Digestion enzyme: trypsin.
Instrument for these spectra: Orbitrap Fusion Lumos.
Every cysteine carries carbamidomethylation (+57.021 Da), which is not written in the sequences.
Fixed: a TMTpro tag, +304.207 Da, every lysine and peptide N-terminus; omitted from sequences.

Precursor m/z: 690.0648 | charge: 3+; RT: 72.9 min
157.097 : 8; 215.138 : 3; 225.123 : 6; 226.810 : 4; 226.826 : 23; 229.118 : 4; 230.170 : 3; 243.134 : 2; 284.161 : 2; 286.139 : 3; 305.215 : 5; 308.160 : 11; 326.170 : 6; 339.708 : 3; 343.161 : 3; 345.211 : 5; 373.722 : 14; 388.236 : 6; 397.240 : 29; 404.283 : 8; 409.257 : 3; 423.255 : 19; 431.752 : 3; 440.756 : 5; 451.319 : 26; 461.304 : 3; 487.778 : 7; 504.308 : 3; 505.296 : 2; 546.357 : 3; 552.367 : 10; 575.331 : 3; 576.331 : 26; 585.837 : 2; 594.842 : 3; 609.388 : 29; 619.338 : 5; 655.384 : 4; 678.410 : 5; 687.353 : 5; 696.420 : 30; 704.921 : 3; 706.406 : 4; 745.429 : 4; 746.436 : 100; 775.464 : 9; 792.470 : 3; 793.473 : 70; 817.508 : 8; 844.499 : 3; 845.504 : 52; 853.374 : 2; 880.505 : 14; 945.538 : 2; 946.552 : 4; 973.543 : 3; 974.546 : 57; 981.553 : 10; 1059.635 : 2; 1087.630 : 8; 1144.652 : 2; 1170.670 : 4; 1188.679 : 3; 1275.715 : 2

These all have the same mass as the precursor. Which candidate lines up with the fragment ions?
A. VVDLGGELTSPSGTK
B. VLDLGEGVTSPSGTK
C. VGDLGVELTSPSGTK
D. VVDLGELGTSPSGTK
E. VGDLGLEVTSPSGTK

C, that is, VGDLGVELTSPSGTK.

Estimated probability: 99%
Matched peaks: 451.319 (y1 +K), 552.367 (y2 +T), 609.388 (y3 +G), 696.420 (y4 +S), 793.473 (y5 +P), 397.240 (y5²⁺), 880.505 (y6 +S), 440.756 (y6²⁺), 981.553 (y7 +T), 404.283 (b1 +V), 461.304 (b2 +G), 576.331 (b3 +D), 746.436 (b5 +LG), 845.504 (b6 +V), 974.546 (b7 +E), 1087.630 (b8 +L), 1188.679 (b9 +T), 1275.715 (b10 +S), 678.410 (y4-H2O), 339.708 (y4-H2O²⁺), 775.464 (y5-H2O), 388.236 (y5-H2O²⁺), 431.752 (y6-H2O²⁺), 1170.670 (b9-H2O), 817.508 (a6), 946.552 (a7), 1059.635 (a8), 157.097 (internal GV), 215.138 (internal LT), 225.123 (internal EL-H2O), 229.118 (internal DL), 243.134 (internal EL), 286.139 (internal GDL), 343.161 (internal GDLG), 305.215 (intact tag)